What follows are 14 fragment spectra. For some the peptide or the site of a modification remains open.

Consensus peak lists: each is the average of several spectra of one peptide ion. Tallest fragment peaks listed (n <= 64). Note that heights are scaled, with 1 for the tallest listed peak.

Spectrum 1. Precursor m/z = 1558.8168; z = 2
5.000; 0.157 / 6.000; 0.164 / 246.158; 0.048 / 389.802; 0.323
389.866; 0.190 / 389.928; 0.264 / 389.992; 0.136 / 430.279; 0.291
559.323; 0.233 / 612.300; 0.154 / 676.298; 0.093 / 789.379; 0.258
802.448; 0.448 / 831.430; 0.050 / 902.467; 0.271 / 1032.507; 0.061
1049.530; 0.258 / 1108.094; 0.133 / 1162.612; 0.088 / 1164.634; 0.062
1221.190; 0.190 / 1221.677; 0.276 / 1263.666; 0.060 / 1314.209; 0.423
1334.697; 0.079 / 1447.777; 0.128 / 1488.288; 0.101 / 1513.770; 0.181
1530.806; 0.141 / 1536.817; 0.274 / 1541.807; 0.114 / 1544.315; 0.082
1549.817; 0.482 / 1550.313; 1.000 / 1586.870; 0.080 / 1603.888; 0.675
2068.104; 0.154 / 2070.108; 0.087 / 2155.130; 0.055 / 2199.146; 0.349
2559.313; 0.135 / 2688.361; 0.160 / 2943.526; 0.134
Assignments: 246.158 -> y2, 430.279 -> y4, 559.323 -> y5, 1049.530 -> y9, 1162.612 -> y10, 1263.666 -> y11, 1334.697 -> y12, 1447.777 -> y13, 1603.888 -> y14, 802.448 -> y14 2+, 1108.094 -> y20 2+, 1164.634 -> y21 2+, 1221.190 -> y22 2+, 1314.209 -> y24 2+, 676.298 -> b7, 789.379 -> b8, 902.467 -> b9, 1513.770 -> b15, 2068.104 -> b20, 1032.507 -> y9-NH3, 1586.870 -> y14-NH3, 1549.817 -> precursor-H2O 2+, 1550.313 -> precursor-NH3 2+, 612.300 -> int PASQID, 1221.677 -> y22 2+ isotope
Leading candidate: AAAFEGELIPASQIDRLATLPTYEEAIAR (prob. 90%)
Protein match: Large ribosomal subunit protein uL10 (rplJ, P0A7J3)
Residues: 110-138

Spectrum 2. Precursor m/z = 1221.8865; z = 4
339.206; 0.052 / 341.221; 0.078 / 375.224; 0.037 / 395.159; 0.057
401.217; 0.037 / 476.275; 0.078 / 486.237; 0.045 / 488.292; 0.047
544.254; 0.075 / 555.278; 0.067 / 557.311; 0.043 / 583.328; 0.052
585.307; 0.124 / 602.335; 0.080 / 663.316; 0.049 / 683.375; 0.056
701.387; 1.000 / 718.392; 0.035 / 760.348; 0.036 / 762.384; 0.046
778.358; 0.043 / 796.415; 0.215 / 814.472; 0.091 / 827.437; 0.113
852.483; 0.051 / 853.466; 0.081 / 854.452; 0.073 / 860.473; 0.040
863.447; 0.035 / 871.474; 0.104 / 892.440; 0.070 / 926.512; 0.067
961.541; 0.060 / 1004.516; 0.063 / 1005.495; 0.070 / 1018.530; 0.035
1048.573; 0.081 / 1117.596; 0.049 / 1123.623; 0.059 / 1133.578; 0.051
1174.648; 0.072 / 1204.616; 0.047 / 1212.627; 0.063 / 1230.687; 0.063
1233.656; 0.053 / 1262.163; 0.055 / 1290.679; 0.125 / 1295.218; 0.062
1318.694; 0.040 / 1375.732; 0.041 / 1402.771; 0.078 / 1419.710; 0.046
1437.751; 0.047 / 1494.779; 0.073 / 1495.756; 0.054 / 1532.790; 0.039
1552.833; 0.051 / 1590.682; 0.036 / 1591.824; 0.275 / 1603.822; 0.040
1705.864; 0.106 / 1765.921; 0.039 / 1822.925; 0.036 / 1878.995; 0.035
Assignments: 375.224 -> y3, 476.275 -> y4, 701.387 -> y6, 814.472 -> y7, 961.541 -> y8, 1048.573 -> y9, 1233.656 -> y11, 1290.679 -> y12, 1437.751 -> y13, 1494.779 -> y14, 1591.824 -> y15, 796.415 -> y15 2+, 1705.864 -> y16, 341.221 -> b4, 488.292 -> b5, 602.335 -> b6, 871.474 -> b9, 1212.627 -> b22 2+, 1262.163 -> b23 2+, 1318.694 -> b24 2+, 683.375 -> y6-H2O, 585.307 -> b6-NH3, 853.466 -> b9-H2O, 854.452 -> b9-NH3, 339.206 -> int IPQ, 544.254 -> int PGFGGQ, 555.278 -> int PQTLD
Leading candidate: AGLVFNPATPLSYLDYVMDKLDVILLMSVNPGFGGQSFIPQTLDK (prob. 90%)
Protein match: Ribulose-phosphate 3-epimerase (rpe, P0AG07)
Residues: 113-157

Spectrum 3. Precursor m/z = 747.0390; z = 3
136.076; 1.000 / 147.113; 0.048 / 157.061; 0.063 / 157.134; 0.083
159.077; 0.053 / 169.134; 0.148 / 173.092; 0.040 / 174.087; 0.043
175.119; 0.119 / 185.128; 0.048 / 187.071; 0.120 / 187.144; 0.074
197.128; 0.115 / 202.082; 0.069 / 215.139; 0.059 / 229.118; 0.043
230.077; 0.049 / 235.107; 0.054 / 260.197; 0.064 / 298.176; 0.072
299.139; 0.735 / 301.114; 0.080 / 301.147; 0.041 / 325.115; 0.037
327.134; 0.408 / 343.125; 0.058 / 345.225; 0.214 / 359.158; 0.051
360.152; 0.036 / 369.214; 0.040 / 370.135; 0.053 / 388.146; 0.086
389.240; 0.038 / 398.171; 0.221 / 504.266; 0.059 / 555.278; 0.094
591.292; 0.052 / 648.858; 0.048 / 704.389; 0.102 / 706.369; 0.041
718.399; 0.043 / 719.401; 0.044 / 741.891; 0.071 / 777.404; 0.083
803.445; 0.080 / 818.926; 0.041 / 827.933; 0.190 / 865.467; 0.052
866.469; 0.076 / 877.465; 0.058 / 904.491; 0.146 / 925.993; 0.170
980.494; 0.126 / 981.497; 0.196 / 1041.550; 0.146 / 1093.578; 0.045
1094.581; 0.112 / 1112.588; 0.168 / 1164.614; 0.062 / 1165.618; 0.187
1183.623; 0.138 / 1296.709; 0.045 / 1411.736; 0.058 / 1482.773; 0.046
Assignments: 175.119 -> y1, 345.225 -> y3, 591.292 -> y5, 803.445 -> y7, 904.491 -> y8, 1041.550 -> y9, 1112.588 -> y10, 1183.623 -> y11, 1296.709 -> y12, 648.858 -> y12 2+, 1411.736 -> y13, 706.369 -> y13 2+, 1482.773 -> y14, 741.891 -> y14 2+, 777.404 -> y15 2+, 827.933 -> y16 2+, 877.465 -> y17 2+, 925.993 -> y18 2+, 187.071 -> b2, 1094.581 -> y10-H2O, 1165.618 -> y11-H2O, 818.926 -> y16-H2O 2+, 159.077 -> a2, 298.176 -> int PVT, 359.158 -> int TAAD, 360.152 -> int IMD, 369.214 -> int PVTA, 555.278 -> int PVTAAD
Leading candidate: ADN[+0.9840]SPVTAADIAAHTVIMDGLR (prob. 99%)
Protein match: 3'(2'),5'-bisphosphate nucleotidase CysQ (cysQ, P22255)
Residues: 32-53

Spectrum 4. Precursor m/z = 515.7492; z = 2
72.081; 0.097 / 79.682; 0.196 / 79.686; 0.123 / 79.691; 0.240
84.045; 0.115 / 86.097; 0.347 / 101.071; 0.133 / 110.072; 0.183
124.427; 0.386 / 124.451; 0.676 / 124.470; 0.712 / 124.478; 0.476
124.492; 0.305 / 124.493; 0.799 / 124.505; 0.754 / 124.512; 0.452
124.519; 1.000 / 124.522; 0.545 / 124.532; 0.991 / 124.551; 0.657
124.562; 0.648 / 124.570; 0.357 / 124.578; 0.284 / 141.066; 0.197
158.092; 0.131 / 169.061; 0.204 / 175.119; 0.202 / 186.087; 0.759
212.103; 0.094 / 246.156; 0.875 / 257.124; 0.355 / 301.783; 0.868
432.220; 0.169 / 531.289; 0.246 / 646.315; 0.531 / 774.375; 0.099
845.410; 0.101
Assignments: 175.119 -> y1, 246.156 -> y2, 432.220 -> y4, 531.289 -> y5, 646.315 -> y6, 774.375 -> y7, 845.410 -> y8, 186.087 -> b2, 257.124 -> b3, 169.061 -> b2-NH3, 158.092 -> a2, 72.081 -> imm V, 84.045 -> imm Q-NH3, 101.071 -> imm Q
Leading candidate: ANAQDVADAR (prob. 99%)
Protein match: Gamma-glutamyl phosphate reductase (proA, P07004)
Residues: 45-54

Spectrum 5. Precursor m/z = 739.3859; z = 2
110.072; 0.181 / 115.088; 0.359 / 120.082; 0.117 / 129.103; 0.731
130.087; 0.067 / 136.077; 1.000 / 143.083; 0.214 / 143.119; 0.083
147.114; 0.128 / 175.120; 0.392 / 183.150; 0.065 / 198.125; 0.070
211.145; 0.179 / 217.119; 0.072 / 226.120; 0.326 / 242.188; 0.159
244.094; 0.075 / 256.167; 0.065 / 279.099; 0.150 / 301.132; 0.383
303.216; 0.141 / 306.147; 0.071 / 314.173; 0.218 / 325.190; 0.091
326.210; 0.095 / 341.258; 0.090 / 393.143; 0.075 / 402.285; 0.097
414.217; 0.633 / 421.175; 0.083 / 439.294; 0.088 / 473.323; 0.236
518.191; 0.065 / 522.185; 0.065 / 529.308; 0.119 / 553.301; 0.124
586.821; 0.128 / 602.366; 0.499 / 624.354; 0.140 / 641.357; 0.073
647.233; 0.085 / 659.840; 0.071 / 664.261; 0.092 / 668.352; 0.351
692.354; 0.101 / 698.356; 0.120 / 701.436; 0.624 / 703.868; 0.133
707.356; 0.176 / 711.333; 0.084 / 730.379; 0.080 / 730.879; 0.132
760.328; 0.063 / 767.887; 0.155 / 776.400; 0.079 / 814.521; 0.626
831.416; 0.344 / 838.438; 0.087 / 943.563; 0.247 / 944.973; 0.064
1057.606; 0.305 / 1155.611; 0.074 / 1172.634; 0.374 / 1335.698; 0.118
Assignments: 175.120 -> y1, 303.216 -> y2, 402.285 -> y3, 473.323 -> y4, 602.366 -> y5, 701.436 -> y6, 814.521 -> y7, 943.563 -> y8, 1057.606 -> y9, 529.308 -> y9 2+, 1172.634 -> y10, 586.821 -> y10 2+, 1335.698 -> y11, 668.352 -> y11 2+, 703.868 -> y12 2+, 143.083 -> b2, 306.147 -> b3, 421.175 -> b4, 664.261 -> b6, 1155.611 -> y10-NH3, 659.840 -> y11-NH3 2+, 518.191 -> b5-NH3, 647.233 -> b6-NH3, 115.088 -> a2, 730.379 -> precursor-H2O 2+, 730.879 -> precursor-NH3 2+, 244.094 -> int NE, 279.099 -> int YD, 393.143 -> int YDN, 522.185 -> int YDNE, 136.077 -> imm Y
Leading candidate: AAYDNELVEAVKR (prob. 99%)
Protein match: Probable L,D-transpeptidase YcbB (ycbB, P22525)
Residues: 315-327

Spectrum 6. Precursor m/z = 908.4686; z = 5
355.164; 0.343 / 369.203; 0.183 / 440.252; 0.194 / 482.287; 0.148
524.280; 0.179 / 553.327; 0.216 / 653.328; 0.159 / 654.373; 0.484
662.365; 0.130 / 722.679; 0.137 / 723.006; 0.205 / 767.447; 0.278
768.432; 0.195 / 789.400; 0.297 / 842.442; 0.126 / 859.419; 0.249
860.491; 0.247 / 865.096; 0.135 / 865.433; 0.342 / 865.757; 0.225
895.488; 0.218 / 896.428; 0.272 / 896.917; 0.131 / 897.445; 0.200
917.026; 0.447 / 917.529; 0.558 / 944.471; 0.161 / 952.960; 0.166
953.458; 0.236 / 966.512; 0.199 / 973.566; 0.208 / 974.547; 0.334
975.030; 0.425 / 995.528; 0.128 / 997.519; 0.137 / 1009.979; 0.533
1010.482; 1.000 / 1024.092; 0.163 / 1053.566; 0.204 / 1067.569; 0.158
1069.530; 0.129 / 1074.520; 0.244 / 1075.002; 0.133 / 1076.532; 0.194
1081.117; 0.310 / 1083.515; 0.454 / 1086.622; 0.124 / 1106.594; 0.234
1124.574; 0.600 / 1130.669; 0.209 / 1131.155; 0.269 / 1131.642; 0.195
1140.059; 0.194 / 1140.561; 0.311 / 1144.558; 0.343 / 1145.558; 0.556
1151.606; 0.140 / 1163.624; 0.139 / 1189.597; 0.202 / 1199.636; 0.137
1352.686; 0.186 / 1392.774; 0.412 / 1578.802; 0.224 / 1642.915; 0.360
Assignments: 1024.092 -> y20 2+, 524.280 -> b10 2+, 1578.802 -> b31 2+, 1076.532 -> b32 3+, 1144.558 -> b22-H2O 2+
Leading candidate: AGDRVVYAQSALGAYSSMHNINADKAAILPAAISFEQAAASFLK (prob. 60%)

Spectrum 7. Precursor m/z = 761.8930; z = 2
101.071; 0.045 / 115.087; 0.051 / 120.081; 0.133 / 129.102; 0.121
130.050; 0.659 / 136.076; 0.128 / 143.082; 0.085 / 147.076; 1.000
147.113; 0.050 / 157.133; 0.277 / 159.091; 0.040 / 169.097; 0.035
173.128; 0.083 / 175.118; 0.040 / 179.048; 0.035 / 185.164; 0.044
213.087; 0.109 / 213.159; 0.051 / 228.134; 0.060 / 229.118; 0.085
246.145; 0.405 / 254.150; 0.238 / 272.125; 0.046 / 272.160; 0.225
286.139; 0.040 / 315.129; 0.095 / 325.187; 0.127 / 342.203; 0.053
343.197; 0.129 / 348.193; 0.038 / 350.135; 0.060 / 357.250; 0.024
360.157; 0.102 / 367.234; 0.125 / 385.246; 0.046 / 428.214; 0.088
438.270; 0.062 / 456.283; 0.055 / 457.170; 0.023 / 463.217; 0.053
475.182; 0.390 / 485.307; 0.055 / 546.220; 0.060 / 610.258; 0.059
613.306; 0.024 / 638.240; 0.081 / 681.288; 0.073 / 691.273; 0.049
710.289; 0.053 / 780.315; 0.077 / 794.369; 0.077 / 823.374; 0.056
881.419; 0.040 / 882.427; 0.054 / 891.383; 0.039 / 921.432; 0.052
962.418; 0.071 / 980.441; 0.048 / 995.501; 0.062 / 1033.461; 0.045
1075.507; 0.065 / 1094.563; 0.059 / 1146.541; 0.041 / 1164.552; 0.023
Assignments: 147.076 -> y1, 246.145 -> y2, 272.160 -> b3, 385.246 -> b4, 456.283 -> b5, 1164.552 -> b11, 130.050 -> y1-NH3, 228.134 -> y2-H2O, 229.118 -> y2-NH3, 342.203 -> y3-NH3, 254.150 -> b3-H2O, 367.234 -> b4-H2O, 438.270 -> b5-H2O, 1075.507 -> b10-H2O, 1146.541 -> b11-H2O, 157.133 -> a2, 357.250 -> a4, 169.097 -> int AP, 185.164 -> int LV-CO, 213.087 -> int PD, 213.159 -> int LV, 348.193 -> int YAL, 350.135 -> int DYA, 360.157 -> int PDF, 463.217 -> int DYAL, 475.182 -> int PDFD, 638.240 -> int PDFDY, 101.071 -> imm Q, 120.081 -> imm F, 136.076 -> imm Y
Leading candidate: AISIAPDFDYALVQ (prob. 90%)
Protein match: Isoleucine--tRNA ligase (ileS, P00956)
Residues: 252-265

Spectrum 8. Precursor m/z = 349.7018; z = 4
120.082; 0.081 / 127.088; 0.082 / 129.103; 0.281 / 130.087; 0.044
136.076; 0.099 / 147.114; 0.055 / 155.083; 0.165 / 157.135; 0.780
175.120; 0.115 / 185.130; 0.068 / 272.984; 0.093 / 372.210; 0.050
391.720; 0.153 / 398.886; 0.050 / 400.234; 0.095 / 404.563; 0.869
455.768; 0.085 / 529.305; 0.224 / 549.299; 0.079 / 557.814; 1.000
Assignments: 175.120 -> y1, 400.234 -> y3, 391.720 -> y6 2+, 455.768 -> y7 2+, 529.305 -> y8 2+, 557.814 -> y9 2+, 372.210 -> y9 3+, 404.563 -> y10 3+, 185.130 -> b2, 549.299 -> y9-NH3 2+, 157.135 -> a2, 127.088 -> int PG-CO, 155.083 -> int PG, 120.082 -> imm F
Leading candidate: AIPGFKPREPQR (prob. 99%)
Protein match: ATP-dependent DNA helicase YoaA (yoaA, P76257)
Residues: 14-25

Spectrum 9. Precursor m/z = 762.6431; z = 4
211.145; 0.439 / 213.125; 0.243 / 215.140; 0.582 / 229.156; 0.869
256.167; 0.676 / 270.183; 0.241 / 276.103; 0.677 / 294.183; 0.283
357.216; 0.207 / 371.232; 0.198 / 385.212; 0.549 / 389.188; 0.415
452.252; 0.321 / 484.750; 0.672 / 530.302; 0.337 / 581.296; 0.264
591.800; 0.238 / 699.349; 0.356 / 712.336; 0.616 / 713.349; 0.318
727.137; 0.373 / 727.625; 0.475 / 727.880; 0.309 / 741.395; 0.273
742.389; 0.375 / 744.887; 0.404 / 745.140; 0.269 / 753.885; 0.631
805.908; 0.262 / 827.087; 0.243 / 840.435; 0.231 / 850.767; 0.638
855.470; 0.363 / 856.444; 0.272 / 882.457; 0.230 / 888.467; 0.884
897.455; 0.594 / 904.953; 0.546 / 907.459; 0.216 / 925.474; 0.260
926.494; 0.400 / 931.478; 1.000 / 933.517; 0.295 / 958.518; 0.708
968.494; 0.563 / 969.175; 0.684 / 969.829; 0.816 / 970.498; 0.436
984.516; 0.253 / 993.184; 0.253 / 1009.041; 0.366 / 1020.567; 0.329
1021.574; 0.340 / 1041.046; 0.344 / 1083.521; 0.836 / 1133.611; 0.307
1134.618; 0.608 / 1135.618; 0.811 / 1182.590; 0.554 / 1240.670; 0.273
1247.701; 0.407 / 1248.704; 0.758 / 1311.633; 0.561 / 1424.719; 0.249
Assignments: 294.183 -> y2, 452.252 -> y4, 581.296 -> y5, 712.336 -> y6, 840.435 -> y7, 897.455 -> y8, 968.494 -> y9, 484.750 -> y9 2+, 1083.521 -> y10, 1182.590 -> y11, 591.800 -> y11 2+, 1311.633 -> y12, 1424.719 -> y13, 805.908 -> y14 2+, 904.953 -> y16 2+, 827.087 -> y21 3+, 850.767 -> y22 3+, 888.467 -> y23 3+, 931.478 -> y24 3+, 969.175 -> y25 3+, 727.137 -> y25 4+, 744.887 -> y26 4+, 256.167 -> b3, 385.212 -> b4, 357.216 -> a4, 389.188 -> int KME, 713.349 -> y6 isotope, 745.140 -> y26 4+ isotope
Leading candidate: AALELAEQREKPTWLEVDAGKMEGTFK (prob. 99%)
Protein match: Small ribosomal subunit protein uS4 (rpsD, P0A7V8)
Residues: 157-183

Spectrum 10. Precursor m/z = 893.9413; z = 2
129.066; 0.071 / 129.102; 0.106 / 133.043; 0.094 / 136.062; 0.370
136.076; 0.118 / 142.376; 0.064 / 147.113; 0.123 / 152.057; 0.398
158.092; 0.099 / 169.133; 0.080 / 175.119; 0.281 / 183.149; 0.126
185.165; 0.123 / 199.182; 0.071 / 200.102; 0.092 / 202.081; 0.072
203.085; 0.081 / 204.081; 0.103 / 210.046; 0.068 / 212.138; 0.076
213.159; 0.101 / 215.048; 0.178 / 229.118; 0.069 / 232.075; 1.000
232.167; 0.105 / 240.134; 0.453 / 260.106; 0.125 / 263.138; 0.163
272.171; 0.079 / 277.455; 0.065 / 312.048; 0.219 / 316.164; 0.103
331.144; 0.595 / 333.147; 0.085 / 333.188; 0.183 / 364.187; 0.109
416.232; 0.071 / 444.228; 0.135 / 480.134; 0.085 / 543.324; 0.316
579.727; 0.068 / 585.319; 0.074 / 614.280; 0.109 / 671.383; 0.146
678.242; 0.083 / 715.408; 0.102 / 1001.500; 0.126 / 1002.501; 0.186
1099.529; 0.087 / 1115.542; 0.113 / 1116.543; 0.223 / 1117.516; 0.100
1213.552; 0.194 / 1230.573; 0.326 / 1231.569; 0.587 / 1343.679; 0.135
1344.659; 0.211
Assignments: 175.119 -> y1, 333.188 -> y3, 543.324 -> y5, 671.383 -> y6, 1001.500 -> y9, 1230.573 -> y11, 232.075 -> b2, 331.144 -> b3, 444.228 -> b4, 158.092 -> y1-NH3, 316.164 -> y3-NH3, 1213.552 -> y11-NH3, 204.081 -> a2, 416.232 -> a4, 185.165 -> int VL-CO, 202.081 -> int NS, 213.159 -> int VL, 260.106 -> int C[+57.0215]V, 133.043 -> imm C(cam)
Leading candidate: AC[+57.0215]VLLNN[+0.9840]NSEQPIGTR (prob. 60%); AC[+57.0215]VLLNNN[+0.9840]SEQPIGTR (prob. 20%); AC[+57.0215]VLLN[+0.9840]NNSEQPIGTR (prob. 15%)
Protein match: Large ribosomal subunit protein uL14 (rplN, P0ADY3)
Residues: 83-98

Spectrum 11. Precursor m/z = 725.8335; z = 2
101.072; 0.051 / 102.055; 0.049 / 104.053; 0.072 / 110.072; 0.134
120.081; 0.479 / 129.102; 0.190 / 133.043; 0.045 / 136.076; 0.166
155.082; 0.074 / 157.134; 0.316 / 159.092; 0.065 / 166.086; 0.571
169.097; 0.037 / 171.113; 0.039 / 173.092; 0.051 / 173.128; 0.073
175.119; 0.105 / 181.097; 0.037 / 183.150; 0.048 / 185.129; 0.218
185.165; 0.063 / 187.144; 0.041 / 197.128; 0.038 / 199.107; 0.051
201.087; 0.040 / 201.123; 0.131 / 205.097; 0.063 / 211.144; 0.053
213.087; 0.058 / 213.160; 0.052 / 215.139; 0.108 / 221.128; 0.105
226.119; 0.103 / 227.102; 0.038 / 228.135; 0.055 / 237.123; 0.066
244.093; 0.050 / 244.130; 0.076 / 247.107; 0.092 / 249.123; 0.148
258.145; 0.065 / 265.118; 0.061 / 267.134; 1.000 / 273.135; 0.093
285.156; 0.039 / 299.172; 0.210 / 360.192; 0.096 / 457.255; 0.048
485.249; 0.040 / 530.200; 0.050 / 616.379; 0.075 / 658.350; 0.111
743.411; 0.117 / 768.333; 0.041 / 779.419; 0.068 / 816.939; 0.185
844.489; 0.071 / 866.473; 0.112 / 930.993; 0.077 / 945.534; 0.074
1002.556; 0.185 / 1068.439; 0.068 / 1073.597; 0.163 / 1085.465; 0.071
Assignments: 166.086 -> y1, 267.134 -> y2, 185.129 -> b2, 299.172 -> b3, 485.249 -> b4, 1085.465 -> b10, 249.123 -> y2-H2O, 768.333 -> b7-NH3, 1068.439 -> b10-NH3, 157.134 -> a2, 457.255 -> a4, 173.128 -> int VT-CO, 201.123 -> int VT, 228.135 -> int IN, 244.093 -> int DQ, 258.145 -> int GVT, 285.156 -> int QGV, 530.200 -> int NWND, 101.072 -> imm Q, 120.081 -> imm F, 159.092 -> imm W
Leading candidate: AINWNDADQGVTF (prob. 99%)
Protein match: Elongation factor G (fusA, P0A6M8)
Residues: 190-202

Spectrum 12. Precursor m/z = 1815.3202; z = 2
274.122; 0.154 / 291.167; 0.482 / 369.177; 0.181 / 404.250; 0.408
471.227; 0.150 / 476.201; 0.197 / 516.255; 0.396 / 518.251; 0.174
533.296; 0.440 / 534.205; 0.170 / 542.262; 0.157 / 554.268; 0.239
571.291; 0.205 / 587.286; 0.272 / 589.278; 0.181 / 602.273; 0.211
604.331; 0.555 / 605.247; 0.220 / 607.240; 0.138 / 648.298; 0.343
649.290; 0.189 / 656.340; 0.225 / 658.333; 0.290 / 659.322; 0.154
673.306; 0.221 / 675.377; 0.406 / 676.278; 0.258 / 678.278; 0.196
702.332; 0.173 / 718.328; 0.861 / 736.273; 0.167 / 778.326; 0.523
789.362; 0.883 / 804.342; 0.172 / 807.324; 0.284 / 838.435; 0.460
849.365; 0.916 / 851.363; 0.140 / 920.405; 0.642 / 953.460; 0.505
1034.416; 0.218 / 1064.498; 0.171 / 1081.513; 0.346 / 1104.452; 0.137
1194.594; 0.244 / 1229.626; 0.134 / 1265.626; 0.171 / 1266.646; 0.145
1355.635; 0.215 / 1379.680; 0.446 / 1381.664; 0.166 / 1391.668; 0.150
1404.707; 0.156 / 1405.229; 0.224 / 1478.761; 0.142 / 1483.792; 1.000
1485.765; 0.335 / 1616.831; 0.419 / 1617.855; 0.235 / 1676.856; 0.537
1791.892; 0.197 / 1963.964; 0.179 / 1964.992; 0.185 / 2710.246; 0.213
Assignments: 291.167 -> y3, 404.250 -> y4, 533.296 -> y5, 604.331 -> y6, 675.377 -> y7, 838.435 -> y8, 953.460 -> y9, 1081.513 -> y10, 1194.594 -> y11, 1265.626 -> y12, 1064.498 -> y20 2+, 2710.246 -> y26, 1355.635 -> y26 2+, 516.255 -> b5, 778.326 -> b7, 849.365 -> b8, 920.405 -> b9, 658.333 -> y7-NH3, 274.122 -> int MAA, 369.177 -> int PVGD, 1266.646 -> y12 isotope
Leading candidate: AMLEAMMAAPVGDDVYGDDPTVN[+0.9840]ALQDYAAELSGK (prob. 90%)
Protein match: Low specificity L-threonine aldolase (ltaE, P75823)
Residues: 15-49

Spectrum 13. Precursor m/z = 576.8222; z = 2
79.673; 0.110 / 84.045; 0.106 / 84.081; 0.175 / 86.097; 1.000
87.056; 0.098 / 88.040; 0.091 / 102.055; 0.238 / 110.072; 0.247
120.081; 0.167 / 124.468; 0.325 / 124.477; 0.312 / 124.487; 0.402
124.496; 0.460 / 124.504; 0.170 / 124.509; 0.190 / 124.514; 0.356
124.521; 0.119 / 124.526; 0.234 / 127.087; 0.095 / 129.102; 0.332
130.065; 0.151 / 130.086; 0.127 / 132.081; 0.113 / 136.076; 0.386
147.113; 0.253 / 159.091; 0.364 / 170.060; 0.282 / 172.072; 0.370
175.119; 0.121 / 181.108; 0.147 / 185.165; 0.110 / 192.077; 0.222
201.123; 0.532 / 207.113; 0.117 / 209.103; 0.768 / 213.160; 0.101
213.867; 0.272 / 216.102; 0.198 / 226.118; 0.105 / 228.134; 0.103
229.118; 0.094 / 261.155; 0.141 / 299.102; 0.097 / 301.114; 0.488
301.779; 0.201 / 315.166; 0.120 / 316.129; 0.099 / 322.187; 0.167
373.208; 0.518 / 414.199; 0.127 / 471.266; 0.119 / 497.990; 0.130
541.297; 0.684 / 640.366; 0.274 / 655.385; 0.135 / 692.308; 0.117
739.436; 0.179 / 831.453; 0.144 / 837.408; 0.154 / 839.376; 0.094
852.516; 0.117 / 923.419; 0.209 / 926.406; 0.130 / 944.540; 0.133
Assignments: 147.113 -> y1, 261.155 -> y2, 831.453 -> y8, 944.540 -> y9, 541.297 -> y10 2+, 209.103 -> b2, 322.187 -> b3, 129.102 -> y1-H2O, 130.086 -> y1-NH3, 181.108 -> a2, 84.045 -> imm E-H2O, 84.081 -> imm K-NH3, 86.097 -> imm L/I, 87.056 -> imm N, 102.055 -> imm E, 110.072 -> imm H
Leading candidate: AHLSELAGLNK (prob. 95%)
Protein match: DNA-binding transcriptional repressor YiaJ (yiaJ, P37671)
Residues: 46-56
Looks chimeric with: NGELVVPAPEK (2+), giving 172.072 -> b2, 301.114 -> b3, 373.208 -> y3, 414.199 -> b4, 640.366 -> y6, 739.436 -> y7, 852.516 -> y8

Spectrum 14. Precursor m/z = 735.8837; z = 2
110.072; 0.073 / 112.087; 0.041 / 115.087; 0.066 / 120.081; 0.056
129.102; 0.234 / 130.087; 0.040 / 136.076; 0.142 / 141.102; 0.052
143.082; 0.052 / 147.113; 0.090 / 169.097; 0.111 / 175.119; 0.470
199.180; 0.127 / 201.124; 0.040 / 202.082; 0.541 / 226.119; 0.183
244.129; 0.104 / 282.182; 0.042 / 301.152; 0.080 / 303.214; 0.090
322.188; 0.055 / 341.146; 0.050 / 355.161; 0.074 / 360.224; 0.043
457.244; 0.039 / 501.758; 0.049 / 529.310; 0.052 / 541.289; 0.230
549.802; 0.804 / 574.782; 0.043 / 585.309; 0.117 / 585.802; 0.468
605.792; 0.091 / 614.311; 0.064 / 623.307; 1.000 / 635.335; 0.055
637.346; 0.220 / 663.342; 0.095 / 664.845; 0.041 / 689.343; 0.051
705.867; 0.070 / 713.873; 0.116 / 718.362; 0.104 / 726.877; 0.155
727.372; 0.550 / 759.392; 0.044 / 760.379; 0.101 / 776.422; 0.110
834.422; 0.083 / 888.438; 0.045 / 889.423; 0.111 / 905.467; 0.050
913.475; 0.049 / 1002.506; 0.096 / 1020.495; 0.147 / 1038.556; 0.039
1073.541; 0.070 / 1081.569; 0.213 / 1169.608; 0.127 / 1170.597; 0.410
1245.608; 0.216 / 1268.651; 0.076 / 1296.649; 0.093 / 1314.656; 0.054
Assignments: 175.119 -> y1, 322.188 -> y2, 637.346 -> y5, 549.802 -> y9 2+, 664.845 -> y11 2+, 143.082 -> b2, 244.129 -> b3, 834.422 -> b8, 1002.506 -> b10, 501.758 -> b10 2+, 1296.649 -> b12, 776.422 -> y6-NH3, 1081.569 -> y9-NH3, 541.289 -> y9-NH3 2+, 226.119 -> b3-H2O, 355.161 -> b4-H2O, 115.087 -> a2, 1268.651 -> a12, 726.877 -> precursor-H2O 2+, 727.372 -> precursor-NH3 2+, 141.102 -> int PA-CO, 169.097 -> int PA, 110.072 -> imm H, 112.087 -> imm R-NH3, 120.081 -> imm F
Leading candidate: AATEPAHRPAFFR (prob. 99%)
Protein match: Protein SseB (sseB, P0AFZ1)
Residues: 15-27

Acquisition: The biological source of the sample is Escherichia coli. The fragmentation method was HCD.